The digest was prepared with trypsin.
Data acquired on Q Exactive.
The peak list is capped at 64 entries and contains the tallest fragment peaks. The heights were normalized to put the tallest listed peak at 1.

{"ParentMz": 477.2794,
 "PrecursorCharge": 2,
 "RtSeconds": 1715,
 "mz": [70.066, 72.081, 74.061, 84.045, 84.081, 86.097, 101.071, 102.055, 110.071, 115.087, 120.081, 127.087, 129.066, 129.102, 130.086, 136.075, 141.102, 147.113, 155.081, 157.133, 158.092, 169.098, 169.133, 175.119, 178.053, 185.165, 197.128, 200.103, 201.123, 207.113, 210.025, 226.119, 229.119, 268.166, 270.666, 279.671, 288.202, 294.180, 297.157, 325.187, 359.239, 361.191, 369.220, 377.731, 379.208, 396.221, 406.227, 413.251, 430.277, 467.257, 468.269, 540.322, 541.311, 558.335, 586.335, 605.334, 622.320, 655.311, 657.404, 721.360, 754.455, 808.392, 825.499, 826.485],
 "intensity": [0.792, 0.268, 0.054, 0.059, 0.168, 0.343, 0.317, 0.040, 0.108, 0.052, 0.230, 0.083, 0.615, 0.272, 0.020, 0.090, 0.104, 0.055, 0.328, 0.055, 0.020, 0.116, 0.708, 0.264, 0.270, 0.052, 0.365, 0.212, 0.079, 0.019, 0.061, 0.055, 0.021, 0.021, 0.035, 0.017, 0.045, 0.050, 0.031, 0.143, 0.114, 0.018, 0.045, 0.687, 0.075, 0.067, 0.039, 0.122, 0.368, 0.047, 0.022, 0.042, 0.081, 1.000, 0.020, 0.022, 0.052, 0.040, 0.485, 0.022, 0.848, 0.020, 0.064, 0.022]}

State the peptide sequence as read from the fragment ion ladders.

The neutral mass calculated from the precursor m/z 477.2794 and charge 2+ is 952.544 Da.

y ladder (C-terminus first), start = water + proton (19.018):
y1 175.119: +156.101 = R
y2 288.202: +113.083 = L/I
y3 359.239: +71.037 = A
y4 430.277: +71.038 = A
y5 558.335: +128.058 = Q
y6 657.404: +99.069 = V
y7 754.455: +97.051 = P
y8 825.499: +71.044 = A
The last y ion falls 128.05 short of MH+, which corresponds to a gap that fits Q, or A + G (order open)

b ions in order from the N-terminus, measured from a proton (1.007):
b(n) 129.066: +128.059 = a gap that fits Q, or A + G (order open)
b(n) 200.103: +71.037 = A
b(n) 297.157: +97.054 = P
b(n) 396.221: +99.064 = V

That gives {128.059}APVQAALR; these steps do not settle the rest. Any L could be I.

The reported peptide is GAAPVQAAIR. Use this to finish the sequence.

GA weighs 128.059, for the gap of 128.059.
Calculated mass 952.545 Da; observed 952.544 Da.

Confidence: 99%
Fragment matches:
y1	175.119
y2	288.202
y3	359.239
y4	430.277
y5	558.335
y5²⁺	279.671
y6	657.404
y7	754.455
y7²⁺	377.731
y8	825.499
y8²⁺	413.251
b2	129.066
b3	200.103
b4	297.157
b5	396.221
y1-NH3	158.092
y5-NH3	541.311
y7-NH3²⁺	369.220
a2	101.071
parent-H2O²⁺	468.269
int. AP-CO	141.102
int. AP	169.098
int. PV-CO	169.133
int. PV	197.128
int. APV	268.166
int. PVQ	325.187
int. PVQAA	467.257
imm(P)	70.066
imm(V)	72.081
imm(Q-NH3)	84.045
imm(L/I)	86.097